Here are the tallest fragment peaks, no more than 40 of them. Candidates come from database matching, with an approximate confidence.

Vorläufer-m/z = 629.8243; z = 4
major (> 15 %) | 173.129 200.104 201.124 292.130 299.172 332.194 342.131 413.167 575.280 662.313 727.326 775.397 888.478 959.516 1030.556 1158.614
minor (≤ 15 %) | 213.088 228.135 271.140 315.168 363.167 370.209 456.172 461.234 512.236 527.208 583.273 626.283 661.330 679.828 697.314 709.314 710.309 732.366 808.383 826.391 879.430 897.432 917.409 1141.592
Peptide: SINPDEAVAYGAAVQAAILSNEGGAK [0.99]
Elemental formula: C108H174N30O39; Calculated mass: 2515.2554 Da; Backbone bonds with an ion: 14 of 25; Neutral mass: 2515.268 Da; Residues the ladder does not order: S1-I2, P4-A7, Y10-V14, G23-K26
Assignments: 332.19 = y4, 461.23 = y5 +E, 575.28 = y6 +N, 662.31 = y7 +S, 775.40 = y8 +L, 888.48 = y9 +I, 959.52 = y10 +A, 1030.56 = y11 +A, 1158.61 = y12 +Q, 201.12 = b2 +SI, 315.17 = b3 +N, 727.33 = b7, 826.39 = b8 +V, 897.43 = b9 +A, 1141.59 = y12-NH3, 709.31 = b7-H2O, 808.38 = b8-H2O, 879.43 = b9-H2O, 173.13 = a2, 200.10 = QA internal, 213.09 = PD internal, 228.14 = IN internal, 271.14 = QAA internal, 292.13 = AYG internal, 299.17 = AVQ internal, 342.13 = PDE internal, 363.17 = AYGA internal, 370.21 = AAVQ internal, 413.17 = PDEA internal, 456.17 = NPDE internal, 512.24 = PDEAV internal, 583.27 = PDEAVA internal

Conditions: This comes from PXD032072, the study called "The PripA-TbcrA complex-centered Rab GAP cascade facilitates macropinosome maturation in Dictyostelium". Sample: Dictyostelium discoideum. Peptides were generated by digestion with trypsin. Acquired on Q Exactive with HCD.